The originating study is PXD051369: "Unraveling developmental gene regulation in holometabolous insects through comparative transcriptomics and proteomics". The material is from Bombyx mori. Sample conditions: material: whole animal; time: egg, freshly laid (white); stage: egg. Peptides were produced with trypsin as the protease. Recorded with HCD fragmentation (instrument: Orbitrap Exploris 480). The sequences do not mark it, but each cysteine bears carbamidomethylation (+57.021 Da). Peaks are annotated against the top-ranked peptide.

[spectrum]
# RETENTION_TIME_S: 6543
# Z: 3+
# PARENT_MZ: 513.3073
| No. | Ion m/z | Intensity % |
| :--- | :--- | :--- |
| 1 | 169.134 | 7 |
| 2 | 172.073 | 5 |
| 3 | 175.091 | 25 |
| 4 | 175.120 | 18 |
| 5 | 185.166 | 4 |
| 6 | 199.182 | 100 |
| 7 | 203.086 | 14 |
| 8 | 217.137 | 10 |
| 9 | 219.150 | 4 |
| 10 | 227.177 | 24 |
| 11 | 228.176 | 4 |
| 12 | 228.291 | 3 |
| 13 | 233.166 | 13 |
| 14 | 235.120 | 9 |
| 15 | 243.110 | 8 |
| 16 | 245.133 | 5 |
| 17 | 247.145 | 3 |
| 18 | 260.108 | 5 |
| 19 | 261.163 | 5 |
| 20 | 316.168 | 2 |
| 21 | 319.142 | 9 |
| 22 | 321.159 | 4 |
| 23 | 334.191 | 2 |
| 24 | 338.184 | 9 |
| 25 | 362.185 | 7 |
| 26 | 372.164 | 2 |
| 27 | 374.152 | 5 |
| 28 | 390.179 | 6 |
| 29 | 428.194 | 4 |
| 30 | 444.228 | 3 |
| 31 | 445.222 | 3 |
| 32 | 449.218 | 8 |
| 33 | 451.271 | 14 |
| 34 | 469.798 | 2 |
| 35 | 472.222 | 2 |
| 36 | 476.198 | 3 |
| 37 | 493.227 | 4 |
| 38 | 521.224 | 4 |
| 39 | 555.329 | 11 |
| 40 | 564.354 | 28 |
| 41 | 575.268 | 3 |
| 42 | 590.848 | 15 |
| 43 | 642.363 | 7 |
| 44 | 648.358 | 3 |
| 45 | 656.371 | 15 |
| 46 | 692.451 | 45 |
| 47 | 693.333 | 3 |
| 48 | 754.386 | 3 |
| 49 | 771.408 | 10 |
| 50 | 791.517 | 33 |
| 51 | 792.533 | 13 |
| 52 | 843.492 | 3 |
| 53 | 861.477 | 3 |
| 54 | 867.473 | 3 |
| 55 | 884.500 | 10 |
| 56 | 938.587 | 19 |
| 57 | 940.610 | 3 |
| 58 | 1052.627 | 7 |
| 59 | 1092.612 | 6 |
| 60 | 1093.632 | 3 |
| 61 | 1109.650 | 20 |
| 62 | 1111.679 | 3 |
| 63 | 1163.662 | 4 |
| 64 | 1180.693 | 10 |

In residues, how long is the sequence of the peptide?
Peptide length = 13 residues.

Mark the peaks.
[(175.12, "y1 +R"), (338.18, "y2 +Y"), (451.27, "y3 +I"), (564.35, "y4 +L"), (692.45, "y5 +K"), (791.52, "y6 +V"), (938.59, "y7 +F"), (469.80, "y7++"), (1052.63, "y8 +N"), (1109.65, "y9 +G"), (555.33, "y9++"), (1180.69, "y10 +A"), (590.85, "y10++"), (656.37, "y11++ +M"), (227.18, "b2 +LI"), (321.16, "y2-NH3"), (1163.66, "y10-NH3"), (199.18, "a2"), (172.07, "int(GN)"), (175.09, "int(MA-CO)"), (203.09, "int(MA)"), (217.14, "int(IM-CO)"), (219.15, "int(FV-CO)"), (243.11, "int(AGN)"), (245.13, "int(IM)"), (247.15, "int(FV)"), (260.11, "int(MAG)"), (316.17, "int(IMA)"), (319.14, "int(GNF)"), (374.15, "int(MAGN)"), (390.18, "int(AGNF)")]

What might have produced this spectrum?
LIMAGNFVKLIYR
Chance of being right: 99%
Close rivals: -

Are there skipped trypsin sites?
Yes: after K9 (1 in all).

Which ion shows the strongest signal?
The annotation at m/z 199.182 is a2, which stands for the first 2 residues (LI), charge 1+, minus CO.

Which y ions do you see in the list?
y1, y2, y3, y4, y5, y6, y7, y8, y9, y10 and y11.